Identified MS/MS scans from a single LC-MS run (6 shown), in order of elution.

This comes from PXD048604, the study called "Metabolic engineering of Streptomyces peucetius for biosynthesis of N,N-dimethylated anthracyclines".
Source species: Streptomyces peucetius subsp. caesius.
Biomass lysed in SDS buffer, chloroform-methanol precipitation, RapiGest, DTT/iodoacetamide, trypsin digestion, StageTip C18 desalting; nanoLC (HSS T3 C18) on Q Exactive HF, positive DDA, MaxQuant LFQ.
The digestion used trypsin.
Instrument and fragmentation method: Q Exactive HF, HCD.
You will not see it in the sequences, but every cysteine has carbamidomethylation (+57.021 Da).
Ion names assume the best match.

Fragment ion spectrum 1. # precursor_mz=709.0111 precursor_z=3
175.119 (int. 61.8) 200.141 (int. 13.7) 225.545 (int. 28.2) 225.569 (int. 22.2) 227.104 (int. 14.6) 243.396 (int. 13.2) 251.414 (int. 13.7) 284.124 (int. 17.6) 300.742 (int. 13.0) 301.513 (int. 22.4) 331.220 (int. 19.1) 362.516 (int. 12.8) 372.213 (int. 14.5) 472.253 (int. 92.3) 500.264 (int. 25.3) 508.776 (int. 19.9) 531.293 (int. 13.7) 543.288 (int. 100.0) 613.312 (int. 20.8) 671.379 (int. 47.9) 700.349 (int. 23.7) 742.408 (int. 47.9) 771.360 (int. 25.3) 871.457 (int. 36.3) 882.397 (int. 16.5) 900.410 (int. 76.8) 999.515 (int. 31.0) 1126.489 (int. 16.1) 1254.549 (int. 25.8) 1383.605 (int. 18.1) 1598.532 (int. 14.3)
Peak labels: 175.119 = y_1 | 472.253 = y_4 | 543.288 = y_5 | 671.379 = y_6 | 742.408 = y_7 | 871.457 = y_8 | 999.515 = y_10 | 500.264 = y_10++ | 613.312 = y_12++ | 771.360 = b_7 | 900.410 = b_8 | 1126.489 = b_10 | 1254.549 = b_12 | 1383.605 = b_13 | 882.397 = b_8-H2O | 200.141 = int. AK | 227.104 = int. EP | 284.124 = int. PEG
Candidates:
1) EAVREGEEPEGAEAKAPAER	0.90
Matched intensity: 75%
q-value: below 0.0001

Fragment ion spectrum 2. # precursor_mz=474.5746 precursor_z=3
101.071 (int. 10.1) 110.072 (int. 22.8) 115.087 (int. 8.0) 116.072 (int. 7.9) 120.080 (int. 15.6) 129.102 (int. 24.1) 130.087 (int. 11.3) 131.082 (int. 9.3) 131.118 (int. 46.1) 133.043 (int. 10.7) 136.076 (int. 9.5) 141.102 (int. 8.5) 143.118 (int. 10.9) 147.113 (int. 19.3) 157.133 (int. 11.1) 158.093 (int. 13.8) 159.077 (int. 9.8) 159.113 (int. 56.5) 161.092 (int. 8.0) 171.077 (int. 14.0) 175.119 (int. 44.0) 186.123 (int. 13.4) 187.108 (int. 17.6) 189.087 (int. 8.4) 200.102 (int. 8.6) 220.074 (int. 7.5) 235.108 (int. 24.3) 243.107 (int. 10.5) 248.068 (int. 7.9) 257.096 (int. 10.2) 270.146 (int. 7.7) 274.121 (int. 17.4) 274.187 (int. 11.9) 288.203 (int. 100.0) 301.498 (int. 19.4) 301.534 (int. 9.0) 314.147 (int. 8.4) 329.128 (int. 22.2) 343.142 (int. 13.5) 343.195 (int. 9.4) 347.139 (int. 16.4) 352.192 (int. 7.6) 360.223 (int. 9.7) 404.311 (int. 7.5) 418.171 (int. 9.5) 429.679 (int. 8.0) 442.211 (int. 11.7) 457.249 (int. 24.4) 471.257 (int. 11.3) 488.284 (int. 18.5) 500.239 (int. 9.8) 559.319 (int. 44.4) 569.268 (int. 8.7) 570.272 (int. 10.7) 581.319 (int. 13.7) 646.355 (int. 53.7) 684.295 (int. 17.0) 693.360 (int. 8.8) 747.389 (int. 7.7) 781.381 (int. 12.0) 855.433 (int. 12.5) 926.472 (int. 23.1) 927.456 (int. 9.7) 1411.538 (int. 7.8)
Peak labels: 147.113 = y_1 | 360.223 = y_3 | 488.284 = y_4 | 559.319 = y_5 | 646.355 = y_6 | 747.389 = y_7 | 274.121 = b_2 | 129.102 = y_1-H2O | 130.087 = y_1-NH3 | 343.195 = y_3-NH3 | 471.257 = y_4-NH3 | 343.142 = b_3-H2O | 442.211 = b_4-H2O | 570.272 = b_6-H2O | 314.147 = int. AQN | 329.128 = int. CSV-H2O | 347.139 = int. CSV | 418.171 = int. CSVA | 101.071 = immonium Q | 133.043 = immonium C(cam)
Candidates:
1) LCSVAGSTSAQNVK	0.99
Matched intensity: 32%
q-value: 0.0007

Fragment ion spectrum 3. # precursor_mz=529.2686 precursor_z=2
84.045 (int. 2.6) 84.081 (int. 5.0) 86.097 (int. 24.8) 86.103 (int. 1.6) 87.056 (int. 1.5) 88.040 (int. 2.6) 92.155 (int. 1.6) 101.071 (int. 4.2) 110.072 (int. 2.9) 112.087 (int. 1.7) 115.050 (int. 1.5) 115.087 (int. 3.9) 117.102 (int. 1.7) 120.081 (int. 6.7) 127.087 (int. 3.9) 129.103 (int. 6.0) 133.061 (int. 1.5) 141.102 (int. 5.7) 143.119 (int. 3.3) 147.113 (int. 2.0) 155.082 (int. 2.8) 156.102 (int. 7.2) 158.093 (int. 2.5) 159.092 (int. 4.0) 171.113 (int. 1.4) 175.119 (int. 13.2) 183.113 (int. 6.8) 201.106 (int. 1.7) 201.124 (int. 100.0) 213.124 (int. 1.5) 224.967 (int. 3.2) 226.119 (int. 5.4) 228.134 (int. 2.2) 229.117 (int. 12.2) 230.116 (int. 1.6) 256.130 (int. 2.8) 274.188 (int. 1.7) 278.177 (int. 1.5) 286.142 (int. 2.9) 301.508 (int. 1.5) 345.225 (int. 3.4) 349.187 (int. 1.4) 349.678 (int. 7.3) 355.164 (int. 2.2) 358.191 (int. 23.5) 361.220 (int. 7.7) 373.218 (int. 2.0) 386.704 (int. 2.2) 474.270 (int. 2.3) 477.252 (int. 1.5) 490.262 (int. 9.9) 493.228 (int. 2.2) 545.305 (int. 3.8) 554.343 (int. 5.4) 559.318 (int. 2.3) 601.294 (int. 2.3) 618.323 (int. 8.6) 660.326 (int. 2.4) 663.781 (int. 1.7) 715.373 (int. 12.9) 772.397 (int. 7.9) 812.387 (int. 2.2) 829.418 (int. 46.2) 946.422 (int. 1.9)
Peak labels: 175.119 = y_1 | 274.188 = y_2 | 361.220 = y_3 | 490.262 = y_4 | 618.323 = y_5 | 715.373 = y_6 | 358.191 = y_6++ | 772.397 = y_7 | 386.704 = y_7++ | 829.418 = y_8 | 229.117 = b_2 | 286.142 = b_3 | 158.093 = y_1-NH3 | 601.294 = y_5-NH3 | 349.187 = y_6-H2O++ | 349.678 = y_6-NH3++ | 812.387 = y_8-NH3 | 88.040 = a_1 | 201.124 = a_2 | 87.056 = int. GG-CO | 115.050 = int. GG | 127.087 = int. GP-CO | 143.119 = int. IG-CO | 155.082 = int. GP | 171.113 = int. IG | 226.119 = int. PQ | 228.134 = int. IGG | 355.164 = int. PQE | 84.045 = immonium E-H2O | 86.097 = immonium L/I | 101.071 = immonium Q | 112.087 = immonium R-NH3
Candidates:
1) DIGGPQESVR	0.99
Matched intensity: 77%
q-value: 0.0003

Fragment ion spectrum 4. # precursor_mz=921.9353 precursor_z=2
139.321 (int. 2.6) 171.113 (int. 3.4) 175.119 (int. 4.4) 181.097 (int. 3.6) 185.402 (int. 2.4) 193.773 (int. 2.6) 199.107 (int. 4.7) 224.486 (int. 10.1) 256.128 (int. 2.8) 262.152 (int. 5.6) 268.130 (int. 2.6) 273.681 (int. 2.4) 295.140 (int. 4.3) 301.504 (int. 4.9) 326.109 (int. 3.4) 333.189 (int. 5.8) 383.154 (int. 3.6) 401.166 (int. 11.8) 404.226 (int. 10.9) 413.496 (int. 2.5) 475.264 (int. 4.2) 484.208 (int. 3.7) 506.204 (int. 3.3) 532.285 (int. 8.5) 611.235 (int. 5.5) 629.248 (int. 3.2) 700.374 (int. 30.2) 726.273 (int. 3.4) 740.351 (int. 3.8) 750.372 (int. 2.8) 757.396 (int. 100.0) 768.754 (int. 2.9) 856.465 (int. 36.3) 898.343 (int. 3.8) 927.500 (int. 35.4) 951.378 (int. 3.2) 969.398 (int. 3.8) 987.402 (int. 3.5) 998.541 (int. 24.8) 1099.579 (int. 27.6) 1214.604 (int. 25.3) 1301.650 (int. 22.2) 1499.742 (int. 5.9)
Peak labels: 175.119 = y_1 | 262.152 = y_2 | 333.189 = y_3 | 404.226 = y_4 | 475.264 = y_5 | 532.285 = y_6 | 700.374 = y_8 | 757.396 = y_9 | 856.465 = y_10 | 927.500 = y_11 | 998.541 = y_12 | 1099.579 = y_13 | 1214.604 = y_14 | 1301.650 = y_15 | 1499.742 = y_17 | 750.372 = y_17++ | 629.248 = b_8 | 987.402 = b_12 | 326.109 = b_5-H2O | 611.235 = b_8-H2O | 726.273 = b_9-H2O | 969.398 = b_12-H2O | 171.113 = int. AV | 181.097 = int. PT-H2O | 199.107 = int. PT | 256.128 = int. GPT | 401.166 = int. PTSD
Candidates:
1) GGDGGPTSDTAAVGPAGAAASR	0.99
Matched intensity: 87%
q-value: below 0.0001

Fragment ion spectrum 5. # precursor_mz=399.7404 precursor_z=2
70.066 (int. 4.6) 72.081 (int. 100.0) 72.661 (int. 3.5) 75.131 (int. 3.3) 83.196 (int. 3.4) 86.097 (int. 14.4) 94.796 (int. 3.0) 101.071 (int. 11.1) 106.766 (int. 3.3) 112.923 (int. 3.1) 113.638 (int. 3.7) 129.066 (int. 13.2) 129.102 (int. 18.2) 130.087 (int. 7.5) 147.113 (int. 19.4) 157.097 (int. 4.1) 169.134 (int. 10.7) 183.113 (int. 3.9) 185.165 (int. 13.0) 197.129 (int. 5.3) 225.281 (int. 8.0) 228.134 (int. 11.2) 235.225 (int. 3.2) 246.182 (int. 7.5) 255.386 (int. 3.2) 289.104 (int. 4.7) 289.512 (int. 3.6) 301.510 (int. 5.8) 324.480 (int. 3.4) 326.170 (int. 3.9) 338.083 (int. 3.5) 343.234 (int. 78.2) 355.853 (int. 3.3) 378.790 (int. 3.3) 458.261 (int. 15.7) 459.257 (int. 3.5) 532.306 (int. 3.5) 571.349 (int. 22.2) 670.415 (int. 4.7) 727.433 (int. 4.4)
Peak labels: 147.113 = y_1 | 246.182 = y_2 | 343.234 = y_3 | 458.261 = y_4 | 571.349 = y_5 | 670.415 = y_6 | 727.433 = y_7 | 129.066 = b_2 | 228.134 = b_3 | 129.102 = y_1-H2O | 130.087 = y_1-NH3 | 101.071 = a_2 | 157.097 = int. GV | 169.134 = int. PV-CO | 197.129 = int. PV | 326.170 = int. IDP | 70.066 = immonium P | 72.081 = immonium V | 86.097 = immonium L/I
Candidates:
1) AGVIDPVK	0.99
Matched intensity: 80%
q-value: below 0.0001
Protein's organism: Streptomyces peucetius

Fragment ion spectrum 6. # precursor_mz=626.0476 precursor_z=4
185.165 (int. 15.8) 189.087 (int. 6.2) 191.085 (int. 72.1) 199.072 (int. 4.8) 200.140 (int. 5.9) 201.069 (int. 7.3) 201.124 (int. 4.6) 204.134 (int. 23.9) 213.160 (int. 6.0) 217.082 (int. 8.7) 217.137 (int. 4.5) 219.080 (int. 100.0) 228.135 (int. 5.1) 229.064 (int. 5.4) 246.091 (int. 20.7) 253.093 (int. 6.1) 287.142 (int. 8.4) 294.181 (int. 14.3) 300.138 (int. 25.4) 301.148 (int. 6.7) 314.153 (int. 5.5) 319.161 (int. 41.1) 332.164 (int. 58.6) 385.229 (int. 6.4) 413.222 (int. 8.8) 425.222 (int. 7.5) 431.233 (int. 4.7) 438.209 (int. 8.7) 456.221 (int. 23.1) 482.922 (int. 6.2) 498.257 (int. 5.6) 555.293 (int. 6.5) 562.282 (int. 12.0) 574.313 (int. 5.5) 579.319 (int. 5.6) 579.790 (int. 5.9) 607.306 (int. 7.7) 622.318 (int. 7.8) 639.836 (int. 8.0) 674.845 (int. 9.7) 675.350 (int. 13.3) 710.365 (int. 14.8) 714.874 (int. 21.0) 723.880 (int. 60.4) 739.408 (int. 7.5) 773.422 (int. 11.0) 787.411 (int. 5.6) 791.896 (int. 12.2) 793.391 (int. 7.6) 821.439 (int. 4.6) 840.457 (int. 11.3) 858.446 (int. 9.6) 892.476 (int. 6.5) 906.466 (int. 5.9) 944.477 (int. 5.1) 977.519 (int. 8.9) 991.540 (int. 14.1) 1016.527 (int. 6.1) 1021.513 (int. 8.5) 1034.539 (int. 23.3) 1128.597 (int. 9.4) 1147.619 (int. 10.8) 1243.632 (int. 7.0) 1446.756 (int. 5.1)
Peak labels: 294.181 = y_2 | 425.222 = y_3 | 562.282 = y_4 | 674.845 = y_11++ | 710.365 = y_12++ | 791.896 = y_13++ | 246.091 = b_2 | 229.064 = b_2-NH3 | 675.350 = y_11++ 13C
Candidates:
1) MNLDTDTQYAFTRPVADHMFK	0.90
Matched intensity: 12%
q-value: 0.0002
Protein's organism: Streptomyces peucetius